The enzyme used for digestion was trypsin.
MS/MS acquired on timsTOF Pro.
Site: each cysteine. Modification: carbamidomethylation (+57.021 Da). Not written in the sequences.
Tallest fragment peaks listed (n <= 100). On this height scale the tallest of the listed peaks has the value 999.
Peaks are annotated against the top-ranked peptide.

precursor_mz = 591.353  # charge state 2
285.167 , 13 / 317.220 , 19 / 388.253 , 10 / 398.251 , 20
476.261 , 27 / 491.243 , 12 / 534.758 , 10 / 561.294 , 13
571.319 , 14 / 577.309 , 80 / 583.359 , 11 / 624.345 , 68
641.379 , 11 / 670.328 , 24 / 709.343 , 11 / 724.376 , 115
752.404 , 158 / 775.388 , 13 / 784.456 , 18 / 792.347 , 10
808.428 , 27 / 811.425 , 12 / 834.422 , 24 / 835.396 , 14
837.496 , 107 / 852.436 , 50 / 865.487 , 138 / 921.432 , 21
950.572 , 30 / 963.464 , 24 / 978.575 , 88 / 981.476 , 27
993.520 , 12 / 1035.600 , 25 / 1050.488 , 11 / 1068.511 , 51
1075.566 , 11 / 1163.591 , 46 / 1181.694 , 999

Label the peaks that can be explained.
b3 285.167, y3 317.220, b4 398.251, b6 624.345, b7 752.404, y7 784.456, a8 837.496, b8 865.487, a9 950.572, b9 978.575, b10 1035.600, precursor 1181.694

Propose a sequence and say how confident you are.
  AGRIPEQILGK: confident, 99%

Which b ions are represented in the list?
b3, b4, b6, b7, b8, b9 and b10.

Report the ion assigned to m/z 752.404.
Ion b7 is the peak at m/z 752.404: the first 7 residues (AGRIPEQ), charge 1+.